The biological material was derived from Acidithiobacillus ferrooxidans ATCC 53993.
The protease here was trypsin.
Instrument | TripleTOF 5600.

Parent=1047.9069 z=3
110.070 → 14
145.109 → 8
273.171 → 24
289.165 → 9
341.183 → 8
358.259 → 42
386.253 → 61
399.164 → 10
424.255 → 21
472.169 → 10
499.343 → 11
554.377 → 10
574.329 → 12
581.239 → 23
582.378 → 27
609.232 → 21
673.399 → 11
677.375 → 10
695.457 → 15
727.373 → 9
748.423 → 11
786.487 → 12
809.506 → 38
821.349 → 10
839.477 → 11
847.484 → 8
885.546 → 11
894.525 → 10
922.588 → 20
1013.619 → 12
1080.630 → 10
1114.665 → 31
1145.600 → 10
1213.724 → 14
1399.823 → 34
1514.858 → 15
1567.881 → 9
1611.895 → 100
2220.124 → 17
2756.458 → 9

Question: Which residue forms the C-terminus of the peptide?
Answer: R (arginine).

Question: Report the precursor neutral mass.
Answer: 3140.699 Da, the result of (m/z minus 1.00728) times 3.

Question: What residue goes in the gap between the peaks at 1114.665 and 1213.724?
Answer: Measured gap 99.059 versus residue mass 99.068: a match to valine (V).

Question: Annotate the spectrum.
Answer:
574.329  y6
673.399  y7 +V
786.487  y8 +L
885.546  y9 +V
1013.619  y10 +Q
1114.665  y11 +T
1213.724  y12 +V
1399.823  y13 +W
1514.858  y14 +D
1611.895  y15 +P
2220.124  y21
2756.458  y26
273.171  b2 +(itraq4)-AG
386.253  b3 +L
582.378  b5 +PV
695.457  b6 +I
809.506  b7 +N
922.588  b8 +I
358.259  a3
424.255  int. PVIN
472.169  int. PGC(mmts)PA
609.232  int. PGC(mmts)PAH
110.070  imm(H)
145.109  whole tag

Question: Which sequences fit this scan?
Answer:
1. (itraq4)-AGLPVINIPGC(mmts)PAHPDWVTQVLVAVATGR (secure, 99%)

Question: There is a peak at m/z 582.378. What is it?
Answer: m/z: 582.378 | Ion: b5 | Description: the first 5 residues (AGLPV), charge 1+